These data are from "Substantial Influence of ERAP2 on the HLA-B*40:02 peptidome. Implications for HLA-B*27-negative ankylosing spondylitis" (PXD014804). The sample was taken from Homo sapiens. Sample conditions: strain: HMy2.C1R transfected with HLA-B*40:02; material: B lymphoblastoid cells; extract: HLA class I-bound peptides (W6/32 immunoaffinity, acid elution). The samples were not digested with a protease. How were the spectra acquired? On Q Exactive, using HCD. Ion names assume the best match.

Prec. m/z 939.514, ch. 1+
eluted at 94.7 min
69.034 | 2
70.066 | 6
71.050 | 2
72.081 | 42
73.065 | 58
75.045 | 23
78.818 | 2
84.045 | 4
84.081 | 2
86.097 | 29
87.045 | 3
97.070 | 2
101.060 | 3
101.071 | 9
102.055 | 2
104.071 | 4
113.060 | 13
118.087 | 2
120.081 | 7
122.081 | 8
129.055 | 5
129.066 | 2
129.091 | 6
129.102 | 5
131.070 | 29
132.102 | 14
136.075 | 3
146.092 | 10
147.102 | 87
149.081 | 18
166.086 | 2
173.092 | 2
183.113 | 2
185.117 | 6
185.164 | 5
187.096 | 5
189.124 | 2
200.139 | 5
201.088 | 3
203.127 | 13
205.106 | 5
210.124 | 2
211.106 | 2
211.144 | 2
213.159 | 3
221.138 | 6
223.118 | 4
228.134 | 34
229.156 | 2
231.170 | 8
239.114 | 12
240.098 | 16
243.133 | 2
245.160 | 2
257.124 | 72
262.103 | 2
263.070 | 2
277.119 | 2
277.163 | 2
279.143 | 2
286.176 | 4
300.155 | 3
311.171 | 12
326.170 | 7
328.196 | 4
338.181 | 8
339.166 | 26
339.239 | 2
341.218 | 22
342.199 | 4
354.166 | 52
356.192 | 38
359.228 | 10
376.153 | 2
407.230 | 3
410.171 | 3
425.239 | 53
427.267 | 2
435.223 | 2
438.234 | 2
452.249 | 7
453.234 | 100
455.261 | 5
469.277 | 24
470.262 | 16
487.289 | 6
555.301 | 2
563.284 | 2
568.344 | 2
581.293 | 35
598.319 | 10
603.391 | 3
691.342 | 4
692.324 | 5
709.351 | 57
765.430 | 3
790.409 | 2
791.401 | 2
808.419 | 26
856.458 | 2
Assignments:
132.102	y1+ +L
231.170	y2+ +V
359.228	y3+ +Q
487.289	y4+ +Q
354.166	b3+ +(pyro)-QEL
453.234	b4+ +V
581.293	b5+ +Q
709.351	b6+ +Q
808.419	b7+ +V
213.159	y2-H2O+
341.218	y3-H2O+
469.277	y4-H2O+
470.262	y4-NH3+
435.223	b4-H2O+
563.284	b5-H2O+
691.342	b6-H2O+
692.324	b6-NH3+
790.409	b7-H2O+
84.045	a1+
326.170	a3+
425.239	a4+
356.192	int VQQ
455.261	int VQQV
72.081	V immonium
86.097	L/I immonium
101.071	Q immonium
102.055	E immonium
Candidates:
1. (pyro)-QELVQQVL | 99%
Molecular formula: C42H70N10O14
Monoisotopic mass: 938.5073 Da
Explained intensity: 48%
Backbone bonds with an ion: 5 of 7
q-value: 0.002
Neutral mass: 938.507 Da
Residues the ladder does not order: Q1-L3